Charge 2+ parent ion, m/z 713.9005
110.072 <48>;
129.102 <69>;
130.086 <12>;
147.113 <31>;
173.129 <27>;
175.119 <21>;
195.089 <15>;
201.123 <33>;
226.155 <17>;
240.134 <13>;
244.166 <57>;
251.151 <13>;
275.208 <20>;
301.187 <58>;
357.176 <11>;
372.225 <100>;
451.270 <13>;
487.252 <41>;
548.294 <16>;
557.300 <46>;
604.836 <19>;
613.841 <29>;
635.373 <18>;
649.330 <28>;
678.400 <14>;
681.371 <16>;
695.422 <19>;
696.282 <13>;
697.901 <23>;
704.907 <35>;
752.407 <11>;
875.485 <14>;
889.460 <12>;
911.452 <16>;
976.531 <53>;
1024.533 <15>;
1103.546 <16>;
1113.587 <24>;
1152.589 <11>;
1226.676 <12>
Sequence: TVLHTETEIQKK
Assignment confidence: 0.99
Modified residues: none; Formula: C62H107N17O21; Calculated monoisotopic mass: 1425.7827 Da; Precursor mass error: +2.6 ppm; Cleavages seen: 8 of 11; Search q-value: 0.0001; Measured neutral mass: 1425.786 Da
Peak labels: immonium H 110.072; y1-H2O 129.102; y1-NH3 130.086; y1 147.113; a2 173.129; b2 201.123; LH internal 251.151; y2 275.208; b4 451.270; y9-H2O(2+) 548.294; y9(2+) 557.300; y10-H2O(2+) 604.836; y10(2+) 613.841; y7 875.485; b8 911.452; y8 976.531; b9 1024.533; y9 1113.587; b10 1152.589; y10 1226.676

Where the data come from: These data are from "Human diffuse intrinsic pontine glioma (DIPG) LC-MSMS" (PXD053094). The sample material stems from Homo sapiens. Recorded for this sample: material: anti-Flag immunoprecipitate from whole-cell lysate; extract: Flag affinity pull-down, SDS-PAGE gel bands. The protein sample was treated with trypsin for digestion. Tandem mass spectra were obtained on Q Exactive HF by means of HCD fragmentation.